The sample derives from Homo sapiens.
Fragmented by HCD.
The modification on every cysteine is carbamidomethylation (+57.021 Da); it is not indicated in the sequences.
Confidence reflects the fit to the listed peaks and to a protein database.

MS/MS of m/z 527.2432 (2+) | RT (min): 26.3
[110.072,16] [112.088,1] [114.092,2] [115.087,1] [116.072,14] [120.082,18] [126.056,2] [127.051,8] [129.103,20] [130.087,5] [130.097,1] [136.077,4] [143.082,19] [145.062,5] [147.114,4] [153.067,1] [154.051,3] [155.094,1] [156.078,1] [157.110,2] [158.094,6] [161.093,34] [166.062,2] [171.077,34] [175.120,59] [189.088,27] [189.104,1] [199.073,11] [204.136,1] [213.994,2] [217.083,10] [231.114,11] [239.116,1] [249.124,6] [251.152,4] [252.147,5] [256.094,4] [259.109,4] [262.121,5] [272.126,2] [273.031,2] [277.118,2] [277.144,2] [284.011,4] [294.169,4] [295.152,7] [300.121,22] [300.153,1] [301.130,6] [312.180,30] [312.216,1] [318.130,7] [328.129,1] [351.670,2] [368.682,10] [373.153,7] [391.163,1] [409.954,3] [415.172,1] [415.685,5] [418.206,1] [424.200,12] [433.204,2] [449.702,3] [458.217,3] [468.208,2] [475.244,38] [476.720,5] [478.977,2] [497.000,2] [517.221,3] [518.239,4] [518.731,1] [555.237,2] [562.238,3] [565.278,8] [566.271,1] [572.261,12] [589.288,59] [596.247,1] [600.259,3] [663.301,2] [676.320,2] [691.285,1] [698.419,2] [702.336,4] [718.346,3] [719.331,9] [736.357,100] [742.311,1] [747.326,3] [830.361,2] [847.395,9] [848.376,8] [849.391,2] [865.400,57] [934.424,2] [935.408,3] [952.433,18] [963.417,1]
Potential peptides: {"TSEFNYHR": "99%"}
Molecular formula: C46H64N14O15 | Calculated monoisotopic mass: 1052.4676 Da | Error: +4.1 ppm | Protein: Zinc finger and BTB domain-containing protein 39 (ZBTB39, O15060) | Location: 617-624 | Observed mass: 1052.472 Da
Assigned peaks: 110.072 = H immonium, 112.088 = R-NH3 immonium, 120.082 = F immonium, 136.077 = Y immonium, 157.110 = y1-H2O, 158.094 = y1-NH3, 161.093 = a2, 171.077 = b2-H2O, 175.120 = y1, 189.088 = b2, 199.073 = internal SE-H2O, 217.083 = internal SE, 249.124 = internal EF-CO, 259.109 = internal EF-H2O, 262.121 = internal FN, 277.118 = internal EF, 294.169 = y2-H2O, 300.121 = b3-H2O, 301.130 = internal YH, 312.180 = y2, 318.130 = b3, 368.682 = y5 2+, 373.153 = internal EFN-H2O, 391.163 = internal EFN, 415.172 = internal NYH, 424.200 = y6-H2O 2+, 433.204 = y6 2+, 458.217 = y3-NH3, 468.208 = y7-NH3 2+, 475.244 = y3, 476.720 = y7 2+, 518.239 = precursor-H2O 2+, 518.731 = precursor-NH3 2+, 572.261 = y4-NH3, 589.288 = y4, 719.331 = y5-NH3, 736.357 = y5, 742.311 = b6, 847.395 = y6-H2O, 848.376 = y6-NH3, 865.400 = y6, 934.424 = y7-H2O, 935.408 = y7-NH3, 952.433 = y7